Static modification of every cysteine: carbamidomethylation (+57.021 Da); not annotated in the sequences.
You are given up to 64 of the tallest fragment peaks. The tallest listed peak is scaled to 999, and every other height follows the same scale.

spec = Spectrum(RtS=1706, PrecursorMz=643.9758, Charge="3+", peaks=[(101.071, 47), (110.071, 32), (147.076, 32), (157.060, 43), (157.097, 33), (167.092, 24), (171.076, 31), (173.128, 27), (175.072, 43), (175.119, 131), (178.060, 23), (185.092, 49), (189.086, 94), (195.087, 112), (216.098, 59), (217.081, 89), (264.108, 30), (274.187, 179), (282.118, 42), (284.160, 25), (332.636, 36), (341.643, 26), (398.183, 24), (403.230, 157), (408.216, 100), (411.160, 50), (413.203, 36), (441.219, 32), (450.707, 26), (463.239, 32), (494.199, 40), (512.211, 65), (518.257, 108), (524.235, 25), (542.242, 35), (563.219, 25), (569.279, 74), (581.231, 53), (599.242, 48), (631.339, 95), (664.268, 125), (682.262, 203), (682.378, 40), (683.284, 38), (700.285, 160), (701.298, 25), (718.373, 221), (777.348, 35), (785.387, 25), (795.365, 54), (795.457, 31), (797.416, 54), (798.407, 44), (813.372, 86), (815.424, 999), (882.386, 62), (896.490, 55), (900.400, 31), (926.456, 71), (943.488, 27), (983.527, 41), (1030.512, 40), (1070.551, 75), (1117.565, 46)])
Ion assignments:
815.424  y7+
718.373  y6+
274.187  y2+
700.285  b7+
403.230  y3+
175.119  y1+
195.087  b2+
518.257  y4+
408.216  y7++
631.339  y5+
189.086  int TS
217.081  int SE
813.372  b8+
926.456  y8-NH3+
512.211  b5+
882.386  b9-H2O+
216.098  int SQ
795.365  b8-H2O+
797.416  y7-H2O+
581.231  b6-H2O+
411.160  b4+
185.092  int PS
599.242  b6+
101.071  Q immonium
798.407  y7-NH3+
157.060  int SS-H2O
175.072  int SS
282.118  b3+
494.199  b5-H2O+
1030.512  y9+
413.203  int PSID
542.242  int PSIDE
157.097  int PS-CO
147.076  int SS-CO
463.239  y8-H2O++
110.071  H immonium
900.400  b9+
171.076  int TS-H2O
264.108  b3-H2O+
943.488  y8+
341.643  b7-H2O++
450.707  b9++
167.092  a2+
398.183  b8-H2O++
First choice: GHSETSTLSSQPSIDEVR - 99%
Mods: none; Formula: C78H128N24O33; Calculated mass: 1928.9076 Da; Explained intensity: 79%; Cleavages seen: 16 of 17; Precursor neutral mass: 1928.906 Da; Residues whose order the peaks leave open: G1-H2

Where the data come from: Recorded for this sample: run type: standard. The fragmentation method was HCD. The peptides are synthetic standards.